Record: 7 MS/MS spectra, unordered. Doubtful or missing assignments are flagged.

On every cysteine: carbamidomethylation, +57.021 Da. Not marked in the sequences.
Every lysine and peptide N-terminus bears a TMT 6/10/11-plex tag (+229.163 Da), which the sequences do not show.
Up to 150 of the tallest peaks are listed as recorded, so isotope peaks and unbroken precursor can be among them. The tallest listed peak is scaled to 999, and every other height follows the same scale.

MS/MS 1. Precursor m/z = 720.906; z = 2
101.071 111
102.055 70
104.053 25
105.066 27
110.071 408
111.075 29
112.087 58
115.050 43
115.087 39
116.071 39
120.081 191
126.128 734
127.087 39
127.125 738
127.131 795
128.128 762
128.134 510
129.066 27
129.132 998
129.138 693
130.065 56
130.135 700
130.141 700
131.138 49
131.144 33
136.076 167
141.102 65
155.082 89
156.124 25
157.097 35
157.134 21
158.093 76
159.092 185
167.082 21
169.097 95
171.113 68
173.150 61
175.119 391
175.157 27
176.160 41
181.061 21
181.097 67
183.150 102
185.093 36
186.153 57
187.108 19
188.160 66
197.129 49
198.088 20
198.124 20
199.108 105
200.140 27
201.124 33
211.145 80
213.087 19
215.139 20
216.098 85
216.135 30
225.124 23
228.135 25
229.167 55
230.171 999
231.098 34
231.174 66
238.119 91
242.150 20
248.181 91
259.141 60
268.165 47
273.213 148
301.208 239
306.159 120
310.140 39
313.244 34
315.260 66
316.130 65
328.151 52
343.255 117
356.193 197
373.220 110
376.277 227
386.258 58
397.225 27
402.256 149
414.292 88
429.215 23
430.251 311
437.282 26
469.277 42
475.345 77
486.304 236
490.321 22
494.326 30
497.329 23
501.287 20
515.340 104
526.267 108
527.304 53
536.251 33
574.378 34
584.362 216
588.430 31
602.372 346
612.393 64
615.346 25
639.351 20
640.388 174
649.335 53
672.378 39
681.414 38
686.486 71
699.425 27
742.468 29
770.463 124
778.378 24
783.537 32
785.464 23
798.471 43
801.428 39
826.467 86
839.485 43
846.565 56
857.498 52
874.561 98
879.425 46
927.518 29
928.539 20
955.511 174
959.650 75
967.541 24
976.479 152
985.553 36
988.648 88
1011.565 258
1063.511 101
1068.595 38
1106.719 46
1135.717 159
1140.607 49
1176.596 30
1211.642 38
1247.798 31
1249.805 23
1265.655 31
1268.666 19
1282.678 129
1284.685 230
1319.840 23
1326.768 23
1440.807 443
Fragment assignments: 175.119 y1+ +R; 373.220 y3+ +PT; 486.304 y4+ +L; 615.346 y5+ +E; 801.428 y6+ +W; 1011.565 y8+ +PI; 1140.607 y9+ +E; 301.208 b1+ +A; 430.251 b2+ +E; 527.304 b3+ +P; 640.388 b4+ +I; 826.467 b5+ +W; 955.511 b6+ +E; 1068.595 b7+ +L; 158.093 y1-NH3+; 259.141 y2-NH3+; 356.193 y3-NH3+; 469.277 y4-NH3+; 273.213 a1+; 402.256 a2+; 612.393 a4+; 798.471 a5+; 927.518 a6+; 1440.807 p+; 397.225 int PIW; 429.215 int IWE; 526.267 int EPIW; 639.351 int PIWEL; 102.055 immonium E; 112.087 immonium R-NH3; 159.092 immonium W; 230.171 cleaved tag; 126.128 reporter; 127.125 reporter; 127.131 reporter; 128.128 reporter; 128.134 reporter; 129.132 reporter; 129.138 reporter; 130.135 reporter; 130.141 reporter; 131.138 reporter; 131.144 reporter; 231.174 cleaved tag isotope
Peptide: AEPIWELPTR
P(correct): 99%
Formula: C64[13C]4H106N15[15N]O18
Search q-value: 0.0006
Measured neutral mass: 1439.797 Da
Stretches of unproven order: P8-T9

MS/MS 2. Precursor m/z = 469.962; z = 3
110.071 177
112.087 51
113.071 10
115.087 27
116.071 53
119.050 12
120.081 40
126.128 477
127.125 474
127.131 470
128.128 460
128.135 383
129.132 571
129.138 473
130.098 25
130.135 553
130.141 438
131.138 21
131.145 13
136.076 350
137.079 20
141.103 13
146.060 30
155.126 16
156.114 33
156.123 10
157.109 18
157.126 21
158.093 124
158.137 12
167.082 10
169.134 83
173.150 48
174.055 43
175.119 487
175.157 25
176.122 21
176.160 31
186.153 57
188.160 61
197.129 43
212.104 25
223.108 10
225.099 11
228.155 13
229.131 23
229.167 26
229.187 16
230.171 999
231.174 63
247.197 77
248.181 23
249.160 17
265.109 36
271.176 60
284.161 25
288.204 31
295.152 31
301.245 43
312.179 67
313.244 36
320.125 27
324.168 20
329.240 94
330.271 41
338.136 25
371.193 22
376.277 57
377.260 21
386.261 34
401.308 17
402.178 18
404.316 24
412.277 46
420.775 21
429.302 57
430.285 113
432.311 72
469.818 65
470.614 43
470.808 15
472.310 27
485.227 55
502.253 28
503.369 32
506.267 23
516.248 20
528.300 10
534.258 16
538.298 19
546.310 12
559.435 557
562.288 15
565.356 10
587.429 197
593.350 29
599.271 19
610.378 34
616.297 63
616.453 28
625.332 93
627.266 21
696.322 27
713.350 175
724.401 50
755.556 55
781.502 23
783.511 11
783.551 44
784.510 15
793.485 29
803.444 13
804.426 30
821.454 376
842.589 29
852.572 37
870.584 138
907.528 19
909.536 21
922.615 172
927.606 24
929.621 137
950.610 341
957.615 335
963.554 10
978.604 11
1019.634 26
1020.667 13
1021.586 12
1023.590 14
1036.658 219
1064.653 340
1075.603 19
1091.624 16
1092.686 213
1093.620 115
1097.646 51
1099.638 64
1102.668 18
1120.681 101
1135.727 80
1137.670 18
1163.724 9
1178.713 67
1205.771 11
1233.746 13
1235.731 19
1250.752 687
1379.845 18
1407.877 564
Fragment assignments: 175.119 y1+ +R; 288.204 y2+ +L; 538.298 y4+ +SY; 625.332 y5+ +S; 724.401 y6+ +V; 821.454 y7+ +P; 587.429 b1+ +K; 783.551 b3+ +PV; 870.584 b4+ +S; 957.615 b5+ +S; 1120.681 b6+ +Y; 157.109 y1-H2O+; 158.093 y1-NH3+; 271.176 y2-NH3+; 803.444 y7-H2O+; 804.426 y7-NH3+; 852.572 b4-H2O+; 1102.668 b6-H2O+; 559.435 a1+; 755.556 a3+; 842.589 a4+; 929.621 a5+; 1092.686 a6+; 1407.877 p+; 284.161 int PVS; 320.125 int SSY-H2O; 338.136 int SSY; 371.193 int PVSS; 534.258 int PVSSY; 112.087 immonium R-NH3; 136.076 immonium Y; 230.171 cleaved tag; 126.128 reporter; 127.125 reporter; 127.131 reporter; 128.128 reporter; 128.135 reporter; 129.132 reporter; 129.138 reporter; 130.135 reporter; 130.141 reporter; 131.138 reporter; 131.145 reporter; 137.079 immonium Y isotope; 176.122 y1+ isotope; 231.174 cleaved tag isotope
Peptide: KPVSSYLR
P(correct): 99%
Formula: C59[13C]8H112N14[15N]2O16
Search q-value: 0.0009
Measured neutral mass: 1406.864 Da
Stretches of unproven order: none

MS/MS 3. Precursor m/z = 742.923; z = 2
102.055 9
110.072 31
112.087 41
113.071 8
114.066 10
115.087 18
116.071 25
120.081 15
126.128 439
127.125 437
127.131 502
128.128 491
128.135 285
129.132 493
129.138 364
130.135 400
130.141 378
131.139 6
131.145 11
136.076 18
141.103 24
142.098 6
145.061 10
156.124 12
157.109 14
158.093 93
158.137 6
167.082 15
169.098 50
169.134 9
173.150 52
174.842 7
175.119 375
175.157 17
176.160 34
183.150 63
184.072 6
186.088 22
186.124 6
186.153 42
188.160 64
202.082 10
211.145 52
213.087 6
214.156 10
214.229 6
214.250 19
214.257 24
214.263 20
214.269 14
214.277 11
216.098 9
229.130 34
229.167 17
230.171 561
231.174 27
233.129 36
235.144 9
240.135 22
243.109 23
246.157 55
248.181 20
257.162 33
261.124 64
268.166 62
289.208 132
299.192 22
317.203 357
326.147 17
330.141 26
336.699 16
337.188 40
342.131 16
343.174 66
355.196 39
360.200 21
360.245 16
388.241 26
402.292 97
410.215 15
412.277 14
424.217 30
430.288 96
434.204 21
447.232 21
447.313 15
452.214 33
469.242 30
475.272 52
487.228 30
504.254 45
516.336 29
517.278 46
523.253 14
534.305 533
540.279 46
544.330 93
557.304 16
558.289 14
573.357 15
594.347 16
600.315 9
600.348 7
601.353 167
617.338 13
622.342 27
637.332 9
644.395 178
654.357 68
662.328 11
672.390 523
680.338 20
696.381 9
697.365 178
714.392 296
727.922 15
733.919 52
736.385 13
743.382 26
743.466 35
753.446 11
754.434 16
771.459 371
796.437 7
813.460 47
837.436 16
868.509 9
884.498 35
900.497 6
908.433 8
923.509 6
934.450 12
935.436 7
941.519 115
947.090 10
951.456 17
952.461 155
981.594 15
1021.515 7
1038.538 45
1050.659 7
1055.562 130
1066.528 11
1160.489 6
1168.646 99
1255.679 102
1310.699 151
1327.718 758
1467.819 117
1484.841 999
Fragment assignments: 175.119 y1+ +R; 246.157 y2+ +A; 360.200 y3+ +N; 447.232 y4+ +S; 504.254 y5+ +G; 617.338 y6+ +L; 714.392 y7+ +P; 813.460 y8+ +V; 884.498 y9+ +A; 941.519 y10+ +G; 1055.562 y11+ +N; 1168.646 y12+ +L; 317.203 b1+ +S; 430.288 b2+ +L; 544.330 b3+ +N; 601.353 b4+ +G; 672.390 b5+ +A; 771.459 b6+ +V; 868.509 b7+ +P; 981.594 b8+ +L; 157.109 y1-H2O+; 158.093 y1-NH3+; 229.130 y2-NH3+; 343.174 y3-NH3+; 487.228 y5-NH3+; 600.315 y6-NH3+; 696.381 y7-H2O+; 697.365 y7-NH3+; 796.437 y8-NH3+; 923.509 y10-H2O+; 1038.538 y11-NH3+; 412.277 b2-H2O+; 753.446 b6-H2O+; 754.434 b6-NH3+; 289.208 a1+; 402.292 a2+; 516.336 a3+; 573.357 a4+; 644.395 a5+; 743.466 a6+; 733.919 p-H2O++; 1484.841 p+; 145.061 int GS; 183.150 int PL-CO; 184.072 int SN-H2O; 186.088 int NA; 202.082 int SN; 211.145 int PL; 243.109 int NGA; 268.166 int AVP; 330.141 int GSNA; 355.196 int PLGS; 469.242 int PLGSN; 540.279 int PLGSNA; 112.087 immonium R-NH3; 230.171 cleaved tag; 126.128 reporter; 127.125 reporter; 127.131 reporter; 128.128 reporter; 128.135 reporter; 129.132 reporter; 129.138 reporter; 130.135 reporter; 130.141 reporter; 131.139 reporter; 131.145 reporter; 231.174 cleaved tag isotope
Peptide: SLNGAVPLGSNAR
P(correct): 99%
Formula: C60[13C]4H110N19[15N]O20
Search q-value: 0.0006
Measured neutral mass: 1483.831 Da
Stretches of unproven order: none

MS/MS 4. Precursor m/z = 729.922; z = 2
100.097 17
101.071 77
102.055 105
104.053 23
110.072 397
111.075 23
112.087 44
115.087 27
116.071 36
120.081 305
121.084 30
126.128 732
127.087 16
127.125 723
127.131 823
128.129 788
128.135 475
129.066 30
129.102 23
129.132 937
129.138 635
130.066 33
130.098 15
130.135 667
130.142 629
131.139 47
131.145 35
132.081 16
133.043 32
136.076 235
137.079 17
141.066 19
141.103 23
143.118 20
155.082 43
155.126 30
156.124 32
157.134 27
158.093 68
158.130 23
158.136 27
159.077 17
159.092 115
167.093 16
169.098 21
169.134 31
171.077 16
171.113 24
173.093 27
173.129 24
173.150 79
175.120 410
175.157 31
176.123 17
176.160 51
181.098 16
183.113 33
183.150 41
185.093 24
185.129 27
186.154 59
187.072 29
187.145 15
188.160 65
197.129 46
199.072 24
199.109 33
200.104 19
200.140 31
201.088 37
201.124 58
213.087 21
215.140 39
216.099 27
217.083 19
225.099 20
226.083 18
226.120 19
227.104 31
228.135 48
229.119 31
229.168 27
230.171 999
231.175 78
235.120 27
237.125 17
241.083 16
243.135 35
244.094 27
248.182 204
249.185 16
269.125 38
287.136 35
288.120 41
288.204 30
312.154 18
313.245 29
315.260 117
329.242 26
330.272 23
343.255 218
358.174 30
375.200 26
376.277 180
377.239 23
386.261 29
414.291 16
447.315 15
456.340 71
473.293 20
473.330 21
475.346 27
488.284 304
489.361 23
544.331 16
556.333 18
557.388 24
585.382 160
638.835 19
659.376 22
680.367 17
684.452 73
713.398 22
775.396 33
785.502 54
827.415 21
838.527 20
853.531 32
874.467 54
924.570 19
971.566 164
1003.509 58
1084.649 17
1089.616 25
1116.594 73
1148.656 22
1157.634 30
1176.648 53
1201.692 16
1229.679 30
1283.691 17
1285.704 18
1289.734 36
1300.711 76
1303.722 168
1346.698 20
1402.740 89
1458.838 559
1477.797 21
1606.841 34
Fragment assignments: 175.120 y1+ +R; 375.200 y3+ +AE; 488.284 y4+ +L; 775.396 y7+ +TAD; 874.467 y8+ +V; 1003.509 y9+ +E; 1116.594 y10+ +L; 343.255 b1+ +L; 456.340 b2+ +L; 585.382 b3+ +E; 684.452 b4+ +V; 785.502 b5+ +T; 971.566 b7+ +AD; 1084.649 b8+ +L; 158.093 y1-NH3+; 287.136 y2-NH3+; 358.174 y3-NH3+; 838.527 b6-H2O+; 315.260 a1+; 557.388 a3+; 1458.838 p+; 288.120 int TAD; 102.055 immonium E; 112.087 immonium R-NH3; 230.171 cleaved tag; 126.128 reporter; 127.125 reporter; 127.131 reporter; 128.129 reporter; 128.135 reporter; 129.132 reporter; 129.138 reporter; 130.135 reporter; 130.142 reporter; 131.139 reporter; 131.145 reporter; 176.123 y1+ isotope; 231.175 cleaved tag isotope
Peptide: LLEVTADLAER
P(correct): 99%
Formula: C61[13C]4H112N15[15N]O21
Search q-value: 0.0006
Measured neutral mass: 1457.829 Da
Stretches of unproven order: A6-D7, A9-E10

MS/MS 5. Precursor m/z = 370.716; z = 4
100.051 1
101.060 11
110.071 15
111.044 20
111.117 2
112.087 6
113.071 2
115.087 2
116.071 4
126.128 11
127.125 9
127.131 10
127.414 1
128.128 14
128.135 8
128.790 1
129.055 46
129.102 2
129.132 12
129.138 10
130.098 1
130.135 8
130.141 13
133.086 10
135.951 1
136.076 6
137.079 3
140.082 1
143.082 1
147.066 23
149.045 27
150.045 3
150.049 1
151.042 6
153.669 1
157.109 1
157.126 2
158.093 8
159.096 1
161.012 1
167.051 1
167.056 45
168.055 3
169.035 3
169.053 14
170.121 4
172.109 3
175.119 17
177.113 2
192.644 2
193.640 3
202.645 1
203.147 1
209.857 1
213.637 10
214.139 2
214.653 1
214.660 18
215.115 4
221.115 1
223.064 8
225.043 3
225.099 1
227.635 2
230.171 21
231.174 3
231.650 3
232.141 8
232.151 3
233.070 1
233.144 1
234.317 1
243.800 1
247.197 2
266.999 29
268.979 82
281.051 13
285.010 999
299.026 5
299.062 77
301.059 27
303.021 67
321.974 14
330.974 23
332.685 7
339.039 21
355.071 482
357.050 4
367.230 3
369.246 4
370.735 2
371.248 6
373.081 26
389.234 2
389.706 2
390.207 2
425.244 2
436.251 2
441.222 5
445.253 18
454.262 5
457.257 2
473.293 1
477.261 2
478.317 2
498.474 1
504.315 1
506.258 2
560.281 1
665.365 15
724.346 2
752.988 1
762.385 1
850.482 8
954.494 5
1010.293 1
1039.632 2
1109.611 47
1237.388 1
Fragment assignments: 175.119 y1+ +R; 441.222 y3+ +HE; 221.115 y3++; 457.257 y5++ +KD; 454.262 b2+ +SH; 227.635 b2++; 1039.632 b5+ +LKD; 157.109 y1-H2O+; 158.093 y1-NH3+; 436.251 b2-H2O+; 110.071 immonium H; 112.087 immonium R-NH3; 230.171 cleaved tag; 126.128 reporter; 127.125 reporter; 127.131 reporter; 128.128 reporter; 128.135 reporter; 129.132 reporter; 129.138 reporter; 130.135 reporter; 130.141 reporter; 159.096 y1-NH3+ isotope; 231.174 cleaved tag isotope
Peptide: SHLKDHER
P(correct): 60%
Measured neutral mass: 1478.835 Da

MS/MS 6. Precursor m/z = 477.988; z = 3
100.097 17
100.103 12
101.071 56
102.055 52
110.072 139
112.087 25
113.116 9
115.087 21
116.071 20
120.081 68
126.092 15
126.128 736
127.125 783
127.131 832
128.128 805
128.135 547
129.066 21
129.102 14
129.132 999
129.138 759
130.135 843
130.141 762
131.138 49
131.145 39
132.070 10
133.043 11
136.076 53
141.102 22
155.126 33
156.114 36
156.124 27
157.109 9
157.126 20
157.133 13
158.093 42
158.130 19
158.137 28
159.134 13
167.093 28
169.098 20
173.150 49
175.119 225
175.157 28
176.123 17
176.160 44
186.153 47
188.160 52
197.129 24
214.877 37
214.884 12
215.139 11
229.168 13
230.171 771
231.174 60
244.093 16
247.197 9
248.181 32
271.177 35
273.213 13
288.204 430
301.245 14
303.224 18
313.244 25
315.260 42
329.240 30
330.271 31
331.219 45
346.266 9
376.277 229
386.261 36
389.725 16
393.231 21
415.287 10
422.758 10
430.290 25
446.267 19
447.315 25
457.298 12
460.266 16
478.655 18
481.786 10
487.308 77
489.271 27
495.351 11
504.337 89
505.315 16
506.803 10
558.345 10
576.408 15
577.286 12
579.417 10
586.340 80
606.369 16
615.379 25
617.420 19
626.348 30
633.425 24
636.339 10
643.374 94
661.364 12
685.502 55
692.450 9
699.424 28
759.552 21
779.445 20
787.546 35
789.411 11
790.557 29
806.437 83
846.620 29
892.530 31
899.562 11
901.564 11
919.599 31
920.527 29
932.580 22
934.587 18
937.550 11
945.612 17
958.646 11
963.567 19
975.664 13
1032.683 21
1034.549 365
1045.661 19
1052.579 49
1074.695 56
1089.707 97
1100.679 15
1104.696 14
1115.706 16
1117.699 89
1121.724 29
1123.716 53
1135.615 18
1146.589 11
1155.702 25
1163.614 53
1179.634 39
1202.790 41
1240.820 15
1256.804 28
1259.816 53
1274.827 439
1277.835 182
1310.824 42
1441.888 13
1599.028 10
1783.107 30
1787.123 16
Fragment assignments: 376.277 y1+ +K; 846.620 y3+ +LK; 975.664 y4+ +E; 457.298 b3+ +GAV; 586.340 b4+ +E; 699.424 b5+ +L; 958.646 y4-NH3+; 558.345 a4+; 102.055 immonium E; 230.171 cleaved tag; 126.128 reporter; 127.125 reporter; 127.131 reporter; 128.128 reporter; 128.135 reporter; 129.132 reporter; 129.138 reporter; 130.135 reporter; 130.141 reporter; 131.138 reporter; 131.145 reporter; 231.174 cleaved tag isotope
Peptide: GAVELKK
P(correct): 30%
Not ruled out: DAIGIKK, 15%; LGDAKLK, 10%
Different peptides fit this precursor.
Measured neutral mass: 1430.942 Da

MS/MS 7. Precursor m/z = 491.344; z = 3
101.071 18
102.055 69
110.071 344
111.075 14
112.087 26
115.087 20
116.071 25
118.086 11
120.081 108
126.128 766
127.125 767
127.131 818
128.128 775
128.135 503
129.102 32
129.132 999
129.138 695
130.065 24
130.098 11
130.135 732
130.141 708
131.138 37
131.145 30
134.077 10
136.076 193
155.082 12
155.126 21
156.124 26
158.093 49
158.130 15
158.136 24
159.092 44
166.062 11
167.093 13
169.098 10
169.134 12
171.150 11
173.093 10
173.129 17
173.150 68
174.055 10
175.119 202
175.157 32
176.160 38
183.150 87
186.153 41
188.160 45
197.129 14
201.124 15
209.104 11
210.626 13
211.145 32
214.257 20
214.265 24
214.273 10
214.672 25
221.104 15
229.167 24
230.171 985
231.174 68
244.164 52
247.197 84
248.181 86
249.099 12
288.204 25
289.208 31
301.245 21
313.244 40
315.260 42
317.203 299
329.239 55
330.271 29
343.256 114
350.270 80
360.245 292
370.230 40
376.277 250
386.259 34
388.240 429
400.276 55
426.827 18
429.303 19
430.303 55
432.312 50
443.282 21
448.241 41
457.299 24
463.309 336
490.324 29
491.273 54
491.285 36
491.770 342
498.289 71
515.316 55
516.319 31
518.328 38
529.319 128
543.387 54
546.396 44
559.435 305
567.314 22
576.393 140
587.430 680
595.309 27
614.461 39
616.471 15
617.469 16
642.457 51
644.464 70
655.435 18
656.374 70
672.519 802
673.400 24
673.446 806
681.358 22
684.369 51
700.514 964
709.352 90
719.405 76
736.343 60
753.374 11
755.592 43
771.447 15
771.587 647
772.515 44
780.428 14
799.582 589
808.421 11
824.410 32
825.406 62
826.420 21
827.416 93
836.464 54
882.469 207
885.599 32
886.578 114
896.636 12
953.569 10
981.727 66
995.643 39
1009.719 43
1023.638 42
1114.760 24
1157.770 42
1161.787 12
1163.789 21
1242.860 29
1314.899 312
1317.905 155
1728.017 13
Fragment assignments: 376.277 y1+ +K; 463.309 y2+ +S; 576.393 y3+ +L; 673.446 y4+ +P; 772.515 y5+ +V; 885.599 y6+ +L; 587.430 b1+ +K; 700.514 b2+ +L; 799.582 b3+ +V; 896.636 b4+ +P; 1009.719 b5+ +L; 655.435 y4-H2O+; 559.435 a1+; 672.519 a2+; 771.587 a3+; 981.727 a5+; 169.134 int VP-CO; 173.129 int LS-CO; 183.150 int PL-CO; 197.129 int VP; 201.124 int LS; 211.145 int PL; 230.171 cleaved tag; 126.128 reporter; 127.125 reporter; 127.131 reporter; 128.128 reporter; 128.135 reporter; 129.132 reporter; 129.138 reporter; 130.135 reporter; 130.141 reporter; 131.138 reporter; 131.145 reporter; 231.174 cleaved tag isotope
Peptide: KLVPLSK
P(correct): 99%
Formula: C61[13C]12H129N12[15N]3O15
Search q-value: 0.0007
Measured neutral mass: 1471.010 Da
Stretches of unproven order: none

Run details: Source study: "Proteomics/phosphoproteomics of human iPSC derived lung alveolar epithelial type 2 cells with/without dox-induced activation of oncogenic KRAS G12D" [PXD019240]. The sample was obtained from Homo sapiens. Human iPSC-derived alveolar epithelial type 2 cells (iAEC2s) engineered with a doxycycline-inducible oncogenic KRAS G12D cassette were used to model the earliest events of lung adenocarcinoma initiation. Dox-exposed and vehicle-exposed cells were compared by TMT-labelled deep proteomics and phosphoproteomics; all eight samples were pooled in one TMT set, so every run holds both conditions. Enzyme used for proteolysis: trypsin. Spectrometer: Q Exactive HF-X. Processing: isotope clusters collapsed and converted to charge 1; other peaks left as measured.